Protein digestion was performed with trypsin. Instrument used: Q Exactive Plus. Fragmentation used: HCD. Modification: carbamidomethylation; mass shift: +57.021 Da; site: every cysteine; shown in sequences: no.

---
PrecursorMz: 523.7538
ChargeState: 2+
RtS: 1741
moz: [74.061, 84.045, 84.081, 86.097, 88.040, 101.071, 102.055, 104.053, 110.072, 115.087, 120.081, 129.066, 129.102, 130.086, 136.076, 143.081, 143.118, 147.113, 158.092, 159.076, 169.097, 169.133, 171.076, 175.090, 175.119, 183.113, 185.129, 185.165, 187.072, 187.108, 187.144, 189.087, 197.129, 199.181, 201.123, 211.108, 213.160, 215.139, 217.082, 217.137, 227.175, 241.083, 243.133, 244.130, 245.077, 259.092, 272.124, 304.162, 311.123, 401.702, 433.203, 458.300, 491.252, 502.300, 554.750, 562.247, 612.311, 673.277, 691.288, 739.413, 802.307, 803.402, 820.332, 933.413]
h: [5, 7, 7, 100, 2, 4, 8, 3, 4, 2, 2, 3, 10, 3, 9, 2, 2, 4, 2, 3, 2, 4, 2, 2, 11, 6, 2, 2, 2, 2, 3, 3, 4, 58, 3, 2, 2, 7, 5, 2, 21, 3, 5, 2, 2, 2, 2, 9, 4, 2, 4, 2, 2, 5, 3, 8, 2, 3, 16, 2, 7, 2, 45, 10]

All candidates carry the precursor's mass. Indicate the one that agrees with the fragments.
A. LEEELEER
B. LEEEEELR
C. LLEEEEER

LLEEEEER, choice C. Matching the b and y ions to the spectrum gives 5 for A, 3 for B and 8 for C.

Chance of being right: 0.99
Fragment ions: 84.05 immonium E-H2O; 86.10 immonium L/I; 102.06 immonium E; 158.09 y1-NH3; 175.12 y1; 199.18 a2; 215.14 internal LE-CO; 227.18 b2; 241.08 internal EE-H2O; 243.13 internal LE; 259.09 internal EE; 304.16 y2; 433.20 y3; 562.25 y4; 673.28 y5-H2O; 691.29 y5; 820.33 y6; 933.41 y7